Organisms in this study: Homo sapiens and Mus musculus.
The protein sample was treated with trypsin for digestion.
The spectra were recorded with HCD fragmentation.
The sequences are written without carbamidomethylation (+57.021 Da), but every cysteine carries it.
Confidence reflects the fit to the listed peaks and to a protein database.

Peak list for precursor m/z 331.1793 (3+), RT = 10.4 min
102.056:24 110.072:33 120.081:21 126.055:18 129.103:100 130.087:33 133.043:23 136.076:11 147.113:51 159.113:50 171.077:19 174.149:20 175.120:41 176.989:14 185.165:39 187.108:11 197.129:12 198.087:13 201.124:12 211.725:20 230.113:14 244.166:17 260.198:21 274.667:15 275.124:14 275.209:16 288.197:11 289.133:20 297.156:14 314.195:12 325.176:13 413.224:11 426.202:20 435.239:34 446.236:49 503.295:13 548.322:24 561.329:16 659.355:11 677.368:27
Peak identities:
147.113 y_1
275.209 y_2
435.239 y_3
548.322 y_4
274.667 y_4^2+
677.368 y_5
129.103 y_1-H2O
130.087 y_1-NH3
659.355 y_5-H2O
198.087 b_2-H2O
297.156 b_3-H2O
426.202 b_4-H2O
325.176 precursor-H2O^3+
102.056 imm E
133.043 imm C(cam)
Putative peptide: QSVELCKK
Assignment confidence: secure
Other contenders: none found
Modified residues: only the fixed ones; Chemical formula: C41H74N12O14S; Precursor mass error: -0.8 ppm; Matched intensity: 45%; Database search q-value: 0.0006; Residues the ladder does not order: Q1-V3